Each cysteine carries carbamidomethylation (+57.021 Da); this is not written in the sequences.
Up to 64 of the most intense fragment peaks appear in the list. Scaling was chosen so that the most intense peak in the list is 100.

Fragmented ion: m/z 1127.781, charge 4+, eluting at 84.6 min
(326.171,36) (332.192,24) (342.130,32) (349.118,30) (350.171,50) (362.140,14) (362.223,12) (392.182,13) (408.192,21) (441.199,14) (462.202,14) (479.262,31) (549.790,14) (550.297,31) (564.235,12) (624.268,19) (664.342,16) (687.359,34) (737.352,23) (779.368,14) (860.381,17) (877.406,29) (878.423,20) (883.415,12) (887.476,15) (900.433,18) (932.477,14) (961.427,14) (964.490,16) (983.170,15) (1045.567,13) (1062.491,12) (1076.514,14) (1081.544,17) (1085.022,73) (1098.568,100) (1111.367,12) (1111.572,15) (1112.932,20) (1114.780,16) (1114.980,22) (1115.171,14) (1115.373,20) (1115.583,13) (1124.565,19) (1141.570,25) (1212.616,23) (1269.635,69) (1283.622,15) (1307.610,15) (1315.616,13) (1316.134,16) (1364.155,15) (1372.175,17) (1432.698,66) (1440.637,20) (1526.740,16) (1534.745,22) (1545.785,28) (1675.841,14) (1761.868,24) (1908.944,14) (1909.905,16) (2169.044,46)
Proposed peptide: SVYLDNNATTM[+15.9949]VDPEVLNSM[+15.9949]LPYFSEIYGNPNSLHAFGQK - 0.90
Formula: C200H299N49O66S2
Theoretical neutral mass: 4507.0988 Da
Bond coverage: 19 of 39
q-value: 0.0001
Protein's organism: Entamoeba histolytica
Neutral mass: 4507.095 Da
Fragment annotation:
  326.171 internal-PEV
  332.192 y3
  342.130 internal-DPE
  349.118 internal-NSM[+15.9949]
  350.171 b3
  362.140 internal-M[+15.9949]VD
  392.182 internal-YLD
  408.192 internal-PYF
  441.199 internal-VDPE
  462.202 internal-LNSM[+15.9949]
  479.262 y4
  549.790 y10^2
  550.297 y5
  624.268 internal-PYFSE
  687.359 y6
  737.352 internal-PYFSEI
  860.381 b8-17
  877.406 b8
  887.476 y8
  961.427 b9-17
  1076.514 y19-17^2
  1081.544 y10-17
  1085.022 y19^2
  1098.568 y10
  1141.570 y20^2
  1212.616 y11
  1269.635 y12
  1283.622 y23-64^2
  1307.610 b12-18
  1315.616 y23^2
  1372.175 y24^2
  1432.698 y13
  1440.637 b13
  1534.745 y27^2
  1545.785 y14
  1761.868 y16
  1908.944 y17
  2169.044 y19

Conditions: Taxonomy: Entamoeba histolytica HM-1:IMSS. Recorded for this sample: strain: HM-1:IMSS; material: trophozoites; genotype: empty vector (pEhEx-HA mock); treatment: DSP crosslinking; medium: BIS medium; extract: anti-HA co-immunoprecipitation eluate. Digestion of the proteins employed trypsin. Measured on Orbitrap Fusion Lumos.